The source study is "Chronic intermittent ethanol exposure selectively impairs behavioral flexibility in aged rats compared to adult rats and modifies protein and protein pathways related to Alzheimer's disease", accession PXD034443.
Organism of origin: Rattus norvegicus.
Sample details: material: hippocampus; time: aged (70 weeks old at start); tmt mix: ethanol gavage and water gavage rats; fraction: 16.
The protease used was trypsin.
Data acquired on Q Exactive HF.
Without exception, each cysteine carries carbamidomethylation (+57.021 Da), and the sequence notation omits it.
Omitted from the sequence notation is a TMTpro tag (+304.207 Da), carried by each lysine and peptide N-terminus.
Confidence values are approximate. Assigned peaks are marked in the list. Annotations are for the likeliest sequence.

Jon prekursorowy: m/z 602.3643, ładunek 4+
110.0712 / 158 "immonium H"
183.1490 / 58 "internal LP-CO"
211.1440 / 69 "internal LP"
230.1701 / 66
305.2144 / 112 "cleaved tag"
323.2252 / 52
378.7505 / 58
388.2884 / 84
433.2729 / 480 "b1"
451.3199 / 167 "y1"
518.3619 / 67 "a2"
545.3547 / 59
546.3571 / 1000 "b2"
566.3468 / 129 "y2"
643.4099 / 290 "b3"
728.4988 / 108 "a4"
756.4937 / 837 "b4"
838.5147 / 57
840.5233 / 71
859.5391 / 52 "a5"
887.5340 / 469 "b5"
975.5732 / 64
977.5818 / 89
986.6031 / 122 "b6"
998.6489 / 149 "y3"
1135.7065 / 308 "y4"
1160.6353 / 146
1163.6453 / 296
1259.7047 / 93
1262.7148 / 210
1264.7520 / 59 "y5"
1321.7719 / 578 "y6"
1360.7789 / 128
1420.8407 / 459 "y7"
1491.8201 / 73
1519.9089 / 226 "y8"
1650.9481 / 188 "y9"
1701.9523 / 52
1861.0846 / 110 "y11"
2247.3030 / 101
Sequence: QLPLMVVGEHKDK, probability 99%
Theoretical neutral mass: 2405.4286 Da | Precursor mass error: -0.2 ppm | Protein's organism: Rattus norvegicus | Precursor neutral mass: 2405.428 Da | Order not shown by the fragments: none